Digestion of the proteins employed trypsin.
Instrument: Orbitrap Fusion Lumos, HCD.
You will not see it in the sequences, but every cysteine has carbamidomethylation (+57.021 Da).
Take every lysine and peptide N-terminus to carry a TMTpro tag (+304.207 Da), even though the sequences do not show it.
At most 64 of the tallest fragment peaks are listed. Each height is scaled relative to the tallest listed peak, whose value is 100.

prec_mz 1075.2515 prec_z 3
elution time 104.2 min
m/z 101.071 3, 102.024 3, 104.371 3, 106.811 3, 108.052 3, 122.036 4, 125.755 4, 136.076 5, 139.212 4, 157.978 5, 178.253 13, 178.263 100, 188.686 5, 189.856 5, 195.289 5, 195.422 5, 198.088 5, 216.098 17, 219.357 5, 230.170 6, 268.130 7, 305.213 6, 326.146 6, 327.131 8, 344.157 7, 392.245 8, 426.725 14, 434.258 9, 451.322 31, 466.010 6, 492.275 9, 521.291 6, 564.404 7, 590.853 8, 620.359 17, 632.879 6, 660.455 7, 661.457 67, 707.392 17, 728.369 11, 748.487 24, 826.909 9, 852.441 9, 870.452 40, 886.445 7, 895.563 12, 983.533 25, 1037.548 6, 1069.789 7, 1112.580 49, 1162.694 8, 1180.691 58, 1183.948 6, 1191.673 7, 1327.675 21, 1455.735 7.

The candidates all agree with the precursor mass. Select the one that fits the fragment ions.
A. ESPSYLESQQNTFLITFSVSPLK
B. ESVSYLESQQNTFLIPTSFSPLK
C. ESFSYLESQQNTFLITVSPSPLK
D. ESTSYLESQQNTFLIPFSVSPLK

B
Ion matches (b and y): 6 for A, 16 for B, 6 for C and 6 for D.

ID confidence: near certain
Assigned peaks: 101.071 -> immonium Q; 136.076 -> immonium Y; 198.088 -> internal-SQ-H2O; 216.098 -> internal-SQ; 305.213 -> tag ion; 326.146 -> internal-SQQ-H2O; 344.157 -> internal-SQQ; 434.258 -> b(1); 451.322 -> y(1); 521.291 -> b(2); 564.404 -> y(2); 590.853 -> y(8)^2+; 620.359 -> b(3); 661.457 -> y(3); 707.392 -> b(4); 748.487 -> y(4); 852.441 -> b(5)-H2O; 870.452 -> b(5); 895.563 -> y(5); 983.533 -> b(6); 1112.580 -> b(7); 1162.694 -> y(8)-H2O; 1180.691 -> y(8); 1327.675 -> b(9); 1455.735 -> b(10)